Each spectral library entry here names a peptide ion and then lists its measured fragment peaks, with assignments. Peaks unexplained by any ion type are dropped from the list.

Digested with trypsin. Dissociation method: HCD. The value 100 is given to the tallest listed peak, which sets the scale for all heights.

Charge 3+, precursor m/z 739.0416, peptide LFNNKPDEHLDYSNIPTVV
mz 110.071 intensity 89 "imm. H"
mz 118.086 intensity 12 "y1"
mz 120.081 intensity 59 "imm. F"
mz 136.076 intensity 59 "imm. Y"
mz 171.113 intensity 29 "internal PT-CO"
mz 173.129 intensity 15 "internal TV-CO"
mz 181.097 intensity 49 "internal PT-H2O"
mz 183.113 intensity 15 "internal TV-H2O"
mz 199.108 intensity 30 "internal PT"
mz 201.124 intensity 12 "internal TV"
mz 202.083 intensity 7 "internal SN"
mz 217.155 intensity 31 "y2"
mz 223.156 intensity 26 "internal HL-CO"
mz 226.155 intensity 8 "internal KP"
mz 229.093 intensity 10 "internal NN"
mz 233.165 intensity 38 "a2"
mz 251.150 intensity 23 "internal HL"
mz 261.160 intensity 17 "b2"
mz 280.166 intensity 22 "internal PTV-H2O"
mz 298.176 intensity 13 "internal PTV"
mz 375.203 intensity 10 "b3"
mz 415.256 intensity 33 "y4"
mz 489.245 intensity 9 "b4"
mz 548.268 intensity 15 "b9²⁺"
mz 600.315 intensity 9 "b5-NH3"
mz 604.808 intensity 9 "b10²⁺"
mz 662.321 intensity 45 "b11²⁺"
mz 707.301 intensity 8 "internal PDEHLD"
mz 743.851 intensity 26 "b12²⁺"
mz 778.362 intensity 24 "b13-H2O²⁺"
mz 787.374 intensity 17 "b13²⁺"
mz 829.421 intensity 10 "b7"
mz 835.385 intensity 53 "b14-H2O²⁺"
mz 844.390 intensity 100 "b14²⁺"
mz 892.425 intensity 10 "b15-NH3²⁺"
mz 900.933 intensity 36 "b15²⁺"
mz 958.464 intensity 7 "b8"
mz 1095.523 intensity 10 "b9"
mz 1208.607 intensity 8 "b10"
Conf.: 99%

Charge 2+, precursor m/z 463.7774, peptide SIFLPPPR
mz 120.081 intensity 42 "imm. F"
mz 158.092 intensity 1 "y1-NH3"
mz 173.129 intensity 61 "a2"
mz 175.119 intensity 4 "y1"
mz 195.113 intensity 2 "internal PP"
mz 201.123 intensity 36 "b2"
mz 233.165 intensity 13 "internal IF-CO"
mz 233.643 intensity 28 "y4²⁺"
mz 255.145 intensity 2 "y2-NH3"
mz 261.160 intensity 4 "internal IF"
mz 272.172 intensity 6 "y2"
mz 330.181 intensity 2 "b3-H2O"
mz 348.192 intensity 16 "b3"
mz 351.215 intensity 1 "y3-H2O"
mz 352.199 intensity 6 "y3-NH3"
mz 369.225 intensity 13 "y3"
mz 448.267 intensity 2 "y4-H2O"
mz 449.251 intensity 9 "y4-NH3"
mz 466.278 intensity 100 "y4"
mz 579.362 intensity 17 "y5"
mz 726.430 intensity 39 "y6"
Conf.: 99%

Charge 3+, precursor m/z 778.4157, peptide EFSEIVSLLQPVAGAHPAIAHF
mz 101.071 intensity 13 "imm. Q"
mz 102.055 intensity 16 "a1"
mz 110.071 intensity 36 "imm. H"
mz 120.081 intensity 24 "imm. F"
mz 169.134 intensity 13 "internal PV-CO"
mz 173.129 intensity 14 "internal SL-CO"
mz 185.165 intensity 6 "internal IV-CO"
mz 197.129 intensity 9 "internal PV"
mz 199.072 intensity 22 "internal SE-H2O"
mz 199.181 intensity 8 "internal LL-CO"
mz 201.124 intensity 23 "internal SL"
mz 209.103 intensity 5 "internal AH"
mz 213.160 intensity 5 "internal IV"
mz 215.139 intensity 5 "internal EI-CO"
mz 217.082 intensity 32 "internal SE"
mz 227.176 intensity 6 "internal LL"
mz 242.150 intensity 22 "internal LQ"
mz 243.134 intensity 6 "internal EI"
mz 249.124 intensity 38 "a2"
mz 259.108 intensity 11 "b2-H2O"
mz 277.118 intensity 15 "b2"
mz 282.181 intensity 26 "internal PAI"
mz 300.192 intensity 12 "internal IVS"
mz 303.145 intensity 17 "y2"
mz 314.208 intensity 13 "internal SLL"
mz 330.166 intensity 16 "internal SEI"
mz 346.140 intensity 24 "b3-H2O"
mz 364.150 intensity 9 "b3"
mz 374.183 intensity 8 "y3"
mz 413.276 intensity 7 "internal IVSL"
mz 442.266 intensity 7 "internal SLLQ"
mz 475.183 intensity 22 "b4-H2O"
mz 490.277 intensity 9 "internal PAIAH"
mz 493.193 intensity 13 "b4"
mz 496.259 intensity 6 "y10²⁺"
mz 533.284 intensity 11 "internal PVAGAH"
mz 588.267 intensity 7 "b5-H2O"
mz 594.320 intensity 32 "y12²⁺"
mz 606.277 intensity 5 "b5"
mz 649.838 intensity 22 "y13-NH3²⁺"
mz 655.357 intensity 40 "y6"
mz 792.417 intensity 10 "y7"
mz 920.474 intensity 15 "y9"
mz 991.512 intensity 22 "y10"
mz 1090.581 intensity 7 "y11"
mz 1187.633 intensity 100 "y12"
mz 1298.665 intensity 13 "y13-NH3"
Conf.: 99%

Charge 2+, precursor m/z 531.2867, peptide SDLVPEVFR
mz 102.055 intensity 1 "imm. E"
mz 120.081 intensity 100 "imm. F"
mz 175.071 intensity 3 "a2"
mz 175.119 intensity 9 "y1"
mz 185.165 intensity 3 "internal LV-CO"
mz 199.108 intensity 2 "internal PE-CO"
mz 203.066 intensity 12 "b2"
mz 213.160 intensity 1 "internal LV"
mz 227.103 intensity 6 "internal PE"
mz 288.156 intensity 3 "a3"
mz 298.140 intensity 1 "b3-H2O"
mz 305.161 intensity 3 "y2-NH3"
mz 316.150 intensity 25 "b3"
mz 322.188 intensity 2 "y2"
mz 324.179 intensity 7 "y5²⁺"
mz 326.171 intensity 5 "internal VPE"
mz 421.256 intensity 7 "y3"
mz 473.242 intensity 1 "internal PEVF"
mz 550.299 intensity 4 "y4"
mz 630.329 intensity 4 "y5-NH3"
mz 647.351 intensity 73 "y5"
mz 746.419 intensity 8 "y6"
mz 859.502 intensity 3 "y7"
Conf.: 99%